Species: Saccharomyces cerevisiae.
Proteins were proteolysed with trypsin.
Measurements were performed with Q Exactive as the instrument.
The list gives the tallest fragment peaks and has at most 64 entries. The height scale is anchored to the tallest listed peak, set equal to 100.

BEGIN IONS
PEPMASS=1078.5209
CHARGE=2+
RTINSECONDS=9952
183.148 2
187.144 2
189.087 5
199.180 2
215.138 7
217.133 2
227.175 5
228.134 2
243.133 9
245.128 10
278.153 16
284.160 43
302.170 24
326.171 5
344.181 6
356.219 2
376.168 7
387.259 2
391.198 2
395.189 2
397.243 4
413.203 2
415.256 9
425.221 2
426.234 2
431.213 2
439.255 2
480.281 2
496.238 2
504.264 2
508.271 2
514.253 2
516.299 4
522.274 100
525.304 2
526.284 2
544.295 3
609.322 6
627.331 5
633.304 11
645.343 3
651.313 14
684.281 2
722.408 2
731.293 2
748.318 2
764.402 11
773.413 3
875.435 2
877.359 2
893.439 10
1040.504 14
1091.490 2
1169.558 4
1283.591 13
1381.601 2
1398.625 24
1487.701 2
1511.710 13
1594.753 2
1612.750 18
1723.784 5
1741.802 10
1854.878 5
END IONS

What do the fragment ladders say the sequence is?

In neutral form, the 2+ precursor at m/z 1078.5209 has a mass of 2155.027 Da.

y series from the C-terminal end, starting value H2O + H+ (19.018):
y2 278.153: +259.135 = perhaps K + M (order unknown)
y3 425.221: +147.068 = F
y4 522.274: +97.053 = P
y5 651.313: +129.039 = E
y6 764.402: +113.089 = L/I
y7 893.439: +129.037 = E
y8 1040.504: +147.065 = F
y9 1169.558: +129.054 = E
y10 1283.591: +114.033 = N
y11 1398.625: +115.034 = D
y12 1511.710: +113.085 = L/I
y13 1612.750: +101.040 = T
y14 1741.802: +129.052 = E
y15 1854.878: +113.076 = L/I
Final y -> MH+: 301.16 = a stretch of undetermined residues

b ions read from the N-terminal end; the starting point is a proton (1.007):
b2 189.087: +188.080 = perhaps G + M, or S + T (order unknown)
b3 302.170: +113.083 = L/I
b4 415.256: +113.086 = L/I
b5 544.295: +129.039 = E
b6 645.343: +101.048 = T

Partial sequence: <gap 188.080>LLETLDNEFELEPF<gap 259.135>. Each L may be isoleucine.

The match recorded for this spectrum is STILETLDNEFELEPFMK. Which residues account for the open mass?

188.080: ST, 188.080 by calculation
259.135: MK, 259.135 by calculation
Peptide mass: 2155.039 Da (calculated).

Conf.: 0.90
Identified fragments: 522.274: y4 | 284.160: b3-H2O | 1398.625: y11 | 302.170: b3 | 1612.750: y13 | 278.153: y2 | 651.313: y5 | 1040.504: y8 | 1511.710: y12 | 1283.591: y10 | 764.402: y6 | 633.304: y5-H2O | 893.439: y7 | 245.128: int. PF | 1741.802: y14 | 243.133: int. LE | 415.256: b4 | 376.168: int. PFM | 215.138: int. TI | 344.181: int. LET | 627.331: b6-H2O | 326.171: int. LET-H2O | 189.087: b2 | 227.175: int. IL | 1723.784: y14-H2O | 1854.878: y15 | 1169.558: y9 | 397.243: b4-H2O | 516.299: a5 | 544.295: b5 | 645.343: b6 | 1487.701: b13-H2O | 217.133: int. PF-CO | 526.284: b5-H2O | 504.264: y4-H2O | 187.144: int. TI-CO | 199.180: int. IL-CO | 425.221: y3 | 1381.601: y11-NH3 | 875.435: y7-H2O | 1594.753: y13-H2O | 387.259: a4 | 356.219: int. ILE